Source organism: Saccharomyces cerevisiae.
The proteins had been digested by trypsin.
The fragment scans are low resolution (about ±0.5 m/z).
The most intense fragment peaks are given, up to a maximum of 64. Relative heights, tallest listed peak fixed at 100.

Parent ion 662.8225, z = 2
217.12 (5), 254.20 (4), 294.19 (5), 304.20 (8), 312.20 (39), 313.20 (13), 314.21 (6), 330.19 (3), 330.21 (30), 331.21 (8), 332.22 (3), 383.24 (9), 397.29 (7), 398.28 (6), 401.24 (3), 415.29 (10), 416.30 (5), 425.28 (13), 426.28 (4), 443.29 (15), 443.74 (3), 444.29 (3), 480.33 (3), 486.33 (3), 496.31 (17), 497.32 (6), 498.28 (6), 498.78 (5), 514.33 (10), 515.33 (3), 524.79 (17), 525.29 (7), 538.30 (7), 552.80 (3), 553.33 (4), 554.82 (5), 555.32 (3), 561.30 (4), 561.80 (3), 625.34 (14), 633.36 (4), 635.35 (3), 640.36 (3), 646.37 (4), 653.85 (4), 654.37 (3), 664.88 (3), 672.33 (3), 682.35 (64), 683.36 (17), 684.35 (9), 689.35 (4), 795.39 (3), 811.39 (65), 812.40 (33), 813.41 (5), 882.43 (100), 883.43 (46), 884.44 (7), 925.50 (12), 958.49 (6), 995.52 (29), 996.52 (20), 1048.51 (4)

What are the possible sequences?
{"ESIIAEGSFSER": 0.99}

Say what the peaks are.
217.12 is b2+, 304.20 is y2+, 312.20 is b3-H2O+, 330.21 is b3+, 415.29 is a4+, 425.28 is b4-H2O+, 443.29 is b4+, 486.33 is a5+, 496.31 is b5-H2O+, 498.28 is y9++, 514.33 is b5+, 515.33 is b5+ isotope, 538.30 is y4+, 554.82 is y10++, 625.34 is y5+, 653.85 is prec-H2O++, 682.35 is y6+, 683.36 is y6+ isotope, 811.39 is y7+, 812.40 is y7+ isotope, 882.43 is y8+, 883.43 is y8+ isotope, 995.52 is y9+, 996.52 is y9+ isotope